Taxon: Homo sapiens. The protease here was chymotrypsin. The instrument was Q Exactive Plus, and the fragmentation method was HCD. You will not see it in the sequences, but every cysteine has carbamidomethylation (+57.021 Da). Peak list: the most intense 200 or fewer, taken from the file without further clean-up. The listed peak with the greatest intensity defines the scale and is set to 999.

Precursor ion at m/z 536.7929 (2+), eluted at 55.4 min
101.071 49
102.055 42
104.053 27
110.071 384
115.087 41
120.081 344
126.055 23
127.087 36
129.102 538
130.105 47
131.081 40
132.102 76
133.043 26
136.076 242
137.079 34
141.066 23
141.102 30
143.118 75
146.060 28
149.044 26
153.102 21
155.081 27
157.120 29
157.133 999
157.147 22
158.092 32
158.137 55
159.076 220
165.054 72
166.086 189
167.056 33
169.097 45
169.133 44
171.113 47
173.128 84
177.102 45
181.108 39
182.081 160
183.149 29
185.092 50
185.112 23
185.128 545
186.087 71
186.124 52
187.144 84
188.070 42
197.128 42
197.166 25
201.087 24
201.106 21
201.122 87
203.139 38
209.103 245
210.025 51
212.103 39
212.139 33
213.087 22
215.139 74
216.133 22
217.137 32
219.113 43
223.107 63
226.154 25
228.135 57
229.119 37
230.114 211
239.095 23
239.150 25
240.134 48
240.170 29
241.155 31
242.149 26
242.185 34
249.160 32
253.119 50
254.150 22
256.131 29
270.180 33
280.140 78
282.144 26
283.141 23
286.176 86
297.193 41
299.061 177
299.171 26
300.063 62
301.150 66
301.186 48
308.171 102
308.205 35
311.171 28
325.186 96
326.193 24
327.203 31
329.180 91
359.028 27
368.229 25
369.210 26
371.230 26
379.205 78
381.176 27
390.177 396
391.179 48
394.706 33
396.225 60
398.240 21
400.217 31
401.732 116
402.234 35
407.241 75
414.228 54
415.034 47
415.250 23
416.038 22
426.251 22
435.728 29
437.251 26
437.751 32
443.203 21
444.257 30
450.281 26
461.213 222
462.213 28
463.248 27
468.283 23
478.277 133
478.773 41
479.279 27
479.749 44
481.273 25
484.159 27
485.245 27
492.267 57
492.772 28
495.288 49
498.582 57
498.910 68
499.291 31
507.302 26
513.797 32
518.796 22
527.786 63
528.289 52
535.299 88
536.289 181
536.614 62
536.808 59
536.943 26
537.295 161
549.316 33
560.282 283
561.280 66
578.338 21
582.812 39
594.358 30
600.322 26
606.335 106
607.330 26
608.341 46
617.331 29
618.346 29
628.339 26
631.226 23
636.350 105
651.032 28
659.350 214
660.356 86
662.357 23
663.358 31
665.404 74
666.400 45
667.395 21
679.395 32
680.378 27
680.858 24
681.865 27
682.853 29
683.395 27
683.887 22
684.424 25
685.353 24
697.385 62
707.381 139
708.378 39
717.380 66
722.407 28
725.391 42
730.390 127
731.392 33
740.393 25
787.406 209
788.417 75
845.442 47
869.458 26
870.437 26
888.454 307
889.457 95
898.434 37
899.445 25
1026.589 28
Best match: ALTGAVVAHAY, 0.99
Calculated monoisotopic mass: 1071.5713 Da
Protein: E3 ubiquitin-protein ligase synoviolin (SYVN1, Q86TM6)
Precursor neutral mass: 1071.571 Da
Stretches of unproven order: A1-L2
Fragment assignments:
182.081,y1
253.119,y2
390.177,y3
461.213,y4
560.282,y5
659.350,y6
730.390,y7
787.406,y8
888.454,y9
185.128,b2
286.176,b3
443.203,y4-H2O
870.437,y9-H2O
435.728,y9-H2O^2+
492.267,y10-H2O^2+
325.186,b4-H2O
396.225,b5-H2O
495.288,b6-H2O
594.358,b7-H2O
665.404,b8-H2O
401.732,b9-H2O^2+
437.251,b10-H2O^2+
157.133,a2
527.786,p-H2O^2+
131.081,internal TG-CO
141.066,internal TG-H2O
143.118,internal AV-CO
159.076,internal TG
171.113,internal AV
181.108,internal AH-CO
187.144,internal LT-CO
197.128,internal LT-H2O
209.103,internal AH
212.103,internal TGA-H2O
215.139,internal LT
228.135,internal GAV
230.114,internal TGA
270.180,internal AVV
280.140,internal AHA
308.171,internal VAH
327.203,internal GAVV
329.180,internal TGAV
407.241,internal VVAH
110.071,imm(H)
136.076,imm(Y)
137.079,imm(Y) isotope
158.137,a2 isotope
391.179,y3 isotope
402.234,b9-H2O^2+ isotope
462.213,y4 isotope
492.772,y10-H2O^2+ isotope
528.289,p-H2O^2+ isotope
561.280,y5 isotope
660.356,y6 isotope
731.392,y7 isotope
889.457,y9 isotope